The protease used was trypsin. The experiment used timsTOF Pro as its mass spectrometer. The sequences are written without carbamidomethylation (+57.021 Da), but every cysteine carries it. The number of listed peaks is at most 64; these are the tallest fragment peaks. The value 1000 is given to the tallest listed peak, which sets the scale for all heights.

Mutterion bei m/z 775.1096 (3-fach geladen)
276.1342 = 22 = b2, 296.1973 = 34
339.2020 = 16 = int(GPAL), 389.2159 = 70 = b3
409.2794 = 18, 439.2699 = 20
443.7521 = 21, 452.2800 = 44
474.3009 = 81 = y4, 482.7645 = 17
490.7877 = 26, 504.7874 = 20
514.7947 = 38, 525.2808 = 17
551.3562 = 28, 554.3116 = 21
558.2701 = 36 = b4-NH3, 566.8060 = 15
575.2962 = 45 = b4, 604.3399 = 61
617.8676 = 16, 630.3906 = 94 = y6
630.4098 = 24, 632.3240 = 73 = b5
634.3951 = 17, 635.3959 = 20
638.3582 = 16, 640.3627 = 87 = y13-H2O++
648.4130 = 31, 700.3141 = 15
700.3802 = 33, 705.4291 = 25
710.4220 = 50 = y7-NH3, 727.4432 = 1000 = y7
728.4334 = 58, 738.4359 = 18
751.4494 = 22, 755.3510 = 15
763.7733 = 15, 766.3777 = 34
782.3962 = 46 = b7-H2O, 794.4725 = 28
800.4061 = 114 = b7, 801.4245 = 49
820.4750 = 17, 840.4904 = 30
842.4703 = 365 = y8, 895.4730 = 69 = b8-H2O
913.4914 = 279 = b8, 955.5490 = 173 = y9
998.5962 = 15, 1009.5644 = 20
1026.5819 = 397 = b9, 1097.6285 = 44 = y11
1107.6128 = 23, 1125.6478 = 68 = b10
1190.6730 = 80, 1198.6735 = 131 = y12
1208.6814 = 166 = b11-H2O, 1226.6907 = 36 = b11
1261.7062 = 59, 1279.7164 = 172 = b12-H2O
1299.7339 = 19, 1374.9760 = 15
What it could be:
1. QFLWGPALLVTAALDPGVTVVR	99%
Formula: C110H175N27O28; Matched intensity: 77%; Backbone bonds with an ion: 14 of 21